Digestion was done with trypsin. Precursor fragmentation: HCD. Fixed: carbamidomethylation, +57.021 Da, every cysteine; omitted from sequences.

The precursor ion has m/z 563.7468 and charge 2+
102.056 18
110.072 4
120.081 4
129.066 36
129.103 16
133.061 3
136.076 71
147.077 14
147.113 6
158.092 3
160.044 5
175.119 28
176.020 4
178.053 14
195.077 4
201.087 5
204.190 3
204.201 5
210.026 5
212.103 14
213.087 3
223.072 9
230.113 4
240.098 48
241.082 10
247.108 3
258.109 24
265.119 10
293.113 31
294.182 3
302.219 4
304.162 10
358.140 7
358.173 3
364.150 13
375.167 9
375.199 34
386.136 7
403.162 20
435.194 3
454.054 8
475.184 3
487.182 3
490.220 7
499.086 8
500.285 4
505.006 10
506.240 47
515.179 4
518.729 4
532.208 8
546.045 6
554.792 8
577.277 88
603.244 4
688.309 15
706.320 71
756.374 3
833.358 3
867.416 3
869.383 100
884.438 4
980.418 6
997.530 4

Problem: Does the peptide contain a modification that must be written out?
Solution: No, none.

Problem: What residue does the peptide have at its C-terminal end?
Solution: Arginine, R.

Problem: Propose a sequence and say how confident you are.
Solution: EQYEAMAER
Reliability: very strong, 99%

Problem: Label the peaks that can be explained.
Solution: 102.056 (a1+), 136.076 (imm Y), 158.092 (y1-NH3+), 175.119 (y1+), 201.087 (internal EA), 230.113 (a2+), 240.098 (b2-H2O+), 241.082 (b2-NH3+), 258.109 (b2+), 265.119 (internal YE-CO), 293.113 (internal YE), 304.162 (y2+), 358.173 (y3-NH3+), 364.150 (internal YEA), 375.199 (y3+), 403.162 (b3-H2O+), 435.194 (y7++), 490.220 (y8-H2O++), 506.240 (y4+), 532.208 (b4-H2O+), 577.277 (y5+), 603.244 (b5-H2O+), 688.309 (y6-H2O+), 706.320 (y6+), 869.383 (y7+), 980.418 (y8-NH3+)

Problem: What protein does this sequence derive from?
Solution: Keratin, type I cytoskeletal 13 (KRT13, P13646), residues 279 to 287.

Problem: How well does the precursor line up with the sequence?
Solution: Referenced to the computed m/z of 563.7453, the error is +2.6 ppm.